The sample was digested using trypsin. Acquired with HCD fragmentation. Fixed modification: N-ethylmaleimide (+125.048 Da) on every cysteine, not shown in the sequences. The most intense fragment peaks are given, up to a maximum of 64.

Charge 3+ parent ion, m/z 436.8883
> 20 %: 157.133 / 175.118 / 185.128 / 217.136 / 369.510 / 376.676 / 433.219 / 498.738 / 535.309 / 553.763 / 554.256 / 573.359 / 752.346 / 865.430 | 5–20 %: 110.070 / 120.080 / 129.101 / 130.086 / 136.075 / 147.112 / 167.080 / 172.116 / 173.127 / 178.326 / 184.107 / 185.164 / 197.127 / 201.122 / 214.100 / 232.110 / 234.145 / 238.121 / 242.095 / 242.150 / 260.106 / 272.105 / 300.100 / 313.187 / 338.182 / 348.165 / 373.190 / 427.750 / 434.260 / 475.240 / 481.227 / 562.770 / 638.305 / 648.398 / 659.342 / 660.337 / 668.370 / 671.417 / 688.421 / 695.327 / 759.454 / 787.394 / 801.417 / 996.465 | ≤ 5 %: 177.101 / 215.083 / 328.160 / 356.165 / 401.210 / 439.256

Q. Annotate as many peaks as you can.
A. 175.118 [y1 +R], 338.182 [y2 +Y], 475.240 [y3 +H], 238.121 [y3++], 638.305 [y4 +Y], 695.327 [y5 +G], 348.165 [y5++], 752.346 [y6 +G], 376.676 [y6++], 865.430 [y7 +L], 433.219 [y7++], 996.465 [y8 +M], 498.738 [y8++], 562.770 [y9++ +Q], 185.128 [b2 +AL], 313.187 [b3 +Q], 554.256 [y9-NH3++], 157.133 [a2], 232.110 [int(QM-CO)], 242.150 [int(LQ)], 260.106 [int(QM)], 373.190 [int(LQM)], 110.070 [immonium H], 136.075 [immonium Y]

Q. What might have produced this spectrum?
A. ALQMLGGYHYR
Assignment confidence: 99%

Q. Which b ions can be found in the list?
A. b2 and b3.